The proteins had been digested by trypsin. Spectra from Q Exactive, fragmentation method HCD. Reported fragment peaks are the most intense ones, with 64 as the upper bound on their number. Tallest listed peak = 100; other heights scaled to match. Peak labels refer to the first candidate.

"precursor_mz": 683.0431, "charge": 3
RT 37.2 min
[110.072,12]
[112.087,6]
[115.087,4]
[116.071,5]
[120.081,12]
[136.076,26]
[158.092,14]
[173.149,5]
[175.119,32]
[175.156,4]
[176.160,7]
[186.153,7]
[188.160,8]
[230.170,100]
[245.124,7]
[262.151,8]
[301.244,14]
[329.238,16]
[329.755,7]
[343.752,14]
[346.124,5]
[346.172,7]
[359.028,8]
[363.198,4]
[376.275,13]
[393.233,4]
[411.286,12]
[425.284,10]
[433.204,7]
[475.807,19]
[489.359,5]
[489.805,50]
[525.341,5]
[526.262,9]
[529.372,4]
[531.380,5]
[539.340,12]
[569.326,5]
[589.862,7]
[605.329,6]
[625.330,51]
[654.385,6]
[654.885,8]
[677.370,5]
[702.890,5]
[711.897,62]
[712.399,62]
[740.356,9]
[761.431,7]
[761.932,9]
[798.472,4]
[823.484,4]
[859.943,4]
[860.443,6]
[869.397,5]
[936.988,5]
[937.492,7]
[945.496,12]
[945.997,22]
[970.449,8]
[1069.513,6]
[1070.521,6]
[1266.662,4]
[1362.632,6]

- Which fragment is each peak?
  m/z 175.119: y1 +R
m/z 262.151: y2 +S
m/z 363.198: y3 +T
m/z 526.262: y4 +Y
m/z 625.330: y5 +V
m/z 740.356: y6 +D
m/z 869.397: y7 +E
m/z 970.449: y8 +T
m/z 1069.513: y9 +V
m/z 859.943: y12(2+) +K(+229.16)YE
m/z 329.238: b1 +(+229.16)-V
m/z 343.752: b2(2+) +K(+229.16)
m/z 425.284: b3(2+) +Y
m/z 489.805: b4(2+) +E
m/z 539.340: b5(2+) +V
m/z 589.862: b6(2+) +T
m/z 654.385: b7(2+) +E
m/z 711.897: b8(2+) +D
m/z 761.431: b9(2+) +V
m/z 158.092: y1-NH3
m/z 245.124: y2-NH3
m/z 346.172: y3-NH3
m/z 702.890: b8-H2O(2+)
m/z 301.244: a1
m/z 677.370: parent-NH3(3+)
m/z 346.124: internal-TED
m/z 112.087: imm R-NH3
m/z 136.076: imm Y
m/z 230.170: tag ion
m/z 654.885: b7(2+) 13C
m/z 712.399: b8(2+) 13C
m/z 761.932: b9(2+) 13C
m/z 860.443: y12(2+) 13C
m/z 1070.521: y9 13C

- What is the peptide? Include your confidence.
  (+229.16)-VK(+229.16)YEVTEDVYTSR [confident, 99%]

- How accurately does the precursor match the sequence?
  The theoretical value, m/z 683.0419, yields a relative error of +1.7 ppm.

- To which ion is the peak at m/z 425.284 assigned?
  The identity of the m/z 425.284 peak is b3(2+): the first 3 residues (VKY), charge 2+.

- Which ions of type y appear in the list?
  y1, y2, y3, y4, y5, y6, y7, y8, y9 and y12.

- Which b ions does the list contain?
  b1, b2, b3, b4, b5, b6, b7, b8 and b9.